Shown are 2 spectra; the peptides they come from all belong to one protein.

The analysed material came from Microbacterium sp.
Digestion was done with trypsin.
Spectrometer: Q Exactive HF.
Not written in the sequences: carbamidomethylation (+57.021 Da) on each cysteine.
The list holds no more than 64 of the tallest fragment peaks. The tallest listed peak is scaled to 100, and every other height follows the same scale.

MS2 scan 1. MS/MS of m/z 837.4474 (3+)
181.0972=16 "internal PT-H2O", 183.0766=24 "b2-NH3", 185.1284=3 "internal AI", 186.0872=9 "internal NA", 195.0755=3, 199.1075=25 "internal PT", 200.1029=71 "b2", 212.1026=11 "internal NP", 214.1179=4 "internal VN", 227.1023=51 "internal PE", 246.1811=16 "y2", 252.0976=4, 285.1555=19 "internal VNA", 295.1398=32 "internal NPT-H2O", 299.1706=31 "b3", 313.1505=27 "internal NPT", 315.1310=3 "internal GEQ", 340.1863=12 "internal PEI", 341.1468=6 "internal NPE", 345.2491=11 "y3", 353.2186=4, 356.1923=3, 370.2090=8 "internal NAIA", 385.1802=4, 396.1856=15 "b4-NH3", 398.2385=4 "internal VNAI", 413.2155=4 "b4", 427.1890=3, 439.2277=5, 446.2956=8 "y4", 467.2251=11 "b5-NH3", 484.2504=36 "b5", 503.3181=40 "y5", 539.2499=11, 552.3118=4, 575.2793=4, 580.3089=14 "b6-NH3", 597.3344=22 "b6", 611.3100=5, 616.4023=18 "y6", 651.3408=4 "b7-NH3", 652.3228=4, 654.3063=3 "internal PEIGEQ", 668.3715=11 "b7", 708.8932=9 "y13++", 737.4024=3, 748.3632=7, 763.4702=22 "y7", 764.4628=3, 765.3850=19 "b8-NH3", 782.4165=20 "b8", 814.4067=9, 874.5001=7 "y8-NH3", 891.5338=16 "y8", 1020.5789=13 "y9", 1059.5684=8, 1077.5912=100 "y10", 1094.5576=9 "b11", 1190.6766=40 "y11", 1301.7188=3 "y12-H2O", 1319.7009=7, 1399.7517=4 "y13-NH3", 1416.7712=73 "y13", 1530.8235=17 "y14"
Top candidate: AQVNAIANPTNPEIGEQFLGTVVK
Assignment confidence: high
Other possibilities: none close

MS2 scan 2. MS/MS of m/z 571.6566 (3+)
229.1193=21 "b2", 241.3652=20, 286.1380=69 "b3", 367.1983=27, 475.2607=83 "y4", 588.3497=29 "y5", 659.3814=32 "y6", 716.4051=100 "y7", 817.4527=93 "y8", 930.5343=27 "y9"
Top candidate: LDGIPTSVLTGALTQAR
Assignment confidence: high
Other possibilities: none close

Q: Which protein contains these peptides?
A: Polyribonucleotide nucleotidyltransferase (pnp, A0AAJ5SH08, Microbacterium maritypicum).

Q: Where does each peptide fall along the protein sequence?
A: LDGIPTSVLTGALTQAR (556-572), AQVNAIANPTNPEIGEQFLGTVVK (654-677).

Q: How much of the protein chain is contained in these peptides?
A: Coverage 5% (41/758 residues).